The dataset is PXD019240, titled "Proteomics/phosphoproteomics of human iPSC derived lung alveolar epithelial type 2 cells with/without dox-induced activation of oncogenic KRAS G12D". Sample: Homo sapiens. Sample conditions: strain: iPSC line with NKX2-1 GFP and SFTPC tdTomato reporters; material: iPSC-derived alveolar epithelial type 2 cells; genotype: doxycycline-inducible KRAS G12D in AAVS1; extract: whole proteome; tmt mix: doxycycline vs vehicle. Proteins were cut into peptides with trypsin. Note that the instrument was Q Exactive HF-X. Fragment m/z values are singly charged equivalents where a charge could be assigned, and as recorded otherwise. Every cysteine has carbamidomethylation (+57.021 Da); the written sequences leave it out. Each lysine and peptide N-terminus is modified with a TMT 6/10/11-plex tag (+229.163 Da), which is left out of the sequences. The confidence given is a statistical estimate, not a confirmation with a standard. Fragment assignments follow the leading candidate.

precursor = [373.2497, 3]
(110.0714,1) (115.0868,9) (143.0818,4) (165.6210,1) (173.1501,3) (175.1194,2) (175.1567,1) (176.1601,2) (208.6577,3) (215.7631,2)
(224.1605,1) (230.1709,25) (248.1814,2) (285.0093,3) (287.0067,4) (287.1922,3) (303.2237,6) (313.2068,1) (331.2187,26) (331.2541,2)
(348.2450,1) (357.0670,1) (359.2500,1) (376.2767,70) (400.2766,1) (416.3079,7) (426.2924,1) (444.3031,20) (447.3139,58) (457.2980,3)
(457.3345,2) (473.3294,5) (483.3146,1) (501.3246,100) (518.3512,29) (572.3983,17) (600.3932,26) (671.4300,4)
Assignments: 376.2767 [y1] | 447.3139 [y2] | 224.1605 [y2²⁺] | 518.3512 [y3] | 331.2187 [b1] | 444.3031 [b2] | 501.3246 [b3] | 600.3932 [b4] | 671.4300 [b5] | 359.2500 [y1-NH3] | 426.2924 [b2-H2O] | 483.3146 [b3-H2O] | 303.2237 [a1] | 416.3079 [a2] | 473.3294 [a3] | 572.3983 [a4] | 115.0868 [internal AA-CO] | 143.0818 [internal AA] | 230.1709 [cleaved tag]
Candidate: TIGVAAK [98%]
PTMs: only the fixed ones
Monoisotopic mass: 1116.7272 Da
Precursor error: +0.0 ppm
Source protein: Heat shock protein 105 kDa (HSPH1, Q92598)
Location: 47-53
Measured neutral mass: 1116.727 Da
Stretches of unproven order: none